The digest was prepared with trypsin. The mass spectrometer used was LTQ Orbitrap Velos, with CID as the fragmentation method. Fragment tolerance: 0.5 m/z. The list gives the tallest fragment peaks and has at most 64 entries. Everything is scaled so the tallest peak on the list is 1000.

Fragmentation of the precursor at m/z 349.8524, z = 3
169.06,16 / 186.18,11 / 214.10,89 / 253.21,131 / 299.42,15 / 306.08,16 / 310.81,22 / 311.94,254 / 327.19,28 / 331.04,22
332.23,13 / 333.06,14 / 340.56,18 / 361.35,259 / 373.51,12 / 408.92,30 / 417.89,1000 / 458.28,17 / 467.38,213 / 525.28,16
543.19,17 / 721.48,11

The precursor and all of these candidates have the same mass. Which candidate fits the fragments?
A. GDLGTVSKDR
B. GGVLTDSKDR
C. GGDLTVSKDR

(B)
Matched fragment ions of the b and y series: 3 for A, 9 for B and 4 for C.

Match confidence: near certain, 99%
Peaks accounted for:
214.10,b3
253.21,y4²⁺
310.81,y5²⁺
311.94,y8³⁺
327.19,b4
331.04,y9³⁺
361.35,y6²⁺
408.92,y7-H2O²⁺
417.89,y7²⁺
467.38,y8²⁺